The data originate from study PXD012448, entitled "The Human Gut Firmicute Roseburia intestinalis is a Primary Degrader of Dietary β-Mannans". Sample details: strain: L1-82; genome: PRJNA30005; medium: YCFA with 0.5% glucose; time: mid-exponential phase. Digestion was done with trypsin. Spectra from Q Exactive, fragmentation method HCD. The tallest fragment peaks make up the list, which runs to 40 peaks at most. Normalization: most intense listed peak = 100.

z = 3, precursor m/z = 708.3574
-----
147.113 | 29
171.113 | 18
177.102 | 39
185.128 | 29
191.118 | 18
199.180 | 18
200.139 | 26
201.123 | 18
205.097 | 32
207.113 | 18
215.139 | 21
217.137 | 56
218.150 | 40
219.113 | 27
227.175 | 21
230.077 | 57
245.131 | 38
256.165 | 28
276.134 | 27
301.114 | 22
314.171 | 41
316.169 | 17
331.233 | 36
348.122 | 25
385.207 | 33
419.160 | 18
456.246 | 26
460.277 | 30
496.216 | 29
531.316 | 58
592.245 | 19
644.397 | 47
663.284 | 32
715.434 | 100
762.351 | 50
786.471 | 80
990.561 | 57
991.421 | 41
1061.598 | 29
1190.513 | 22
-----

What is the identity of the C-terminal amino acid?
Residue: lysine (K).

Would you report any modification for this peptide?
Yes, it bears oxidation on M5.

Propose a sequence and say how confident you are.
MLAEM[Oxidation]AVNDAAGFAALAEIAK, confident

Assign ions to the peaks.
147.113 y1 | 171.113 internal-AV | 177.102 internal-GF-CO | 185.128 internal-LA | 191.118 internal-FA-CO | 200.139 y2-H2O | 201.123 y2-NH3 | 205.097 internal-GF | 217.137 a2 | 218.150 y2 | 219.113 internal-FA | 230.077 internal-ND | 245.131 b2 | 256.165 internal-AAL | 276.134 internal-AGF | 301.114 internal-NDA | 314.171 internal-LAE | 316.169 b3 | 331.233 y3 | 348.122 internal-AEM[Oxidation] | 385.207 internal-ALAE | 419.160 internal-AEM[Oxidation]A | 460.277 y4 | 531.316 y5 | 592.245 b5 | 644.397 y6 | 663.284 b6 | 715.434 y7 | 762.351 b7 | 786.471 y8 | 990.561 y10 | 991.421 b9 | 1061.598 y11 | 1190.513 b12

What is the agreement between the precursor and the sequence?
The calculated m/z equals 708.3552; accordingly, the error equals +3.1 ppm.

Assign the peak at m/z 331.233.
m/z 331.233 is labelled y3, which refers to the last 3 residues (IAK), charge 1+.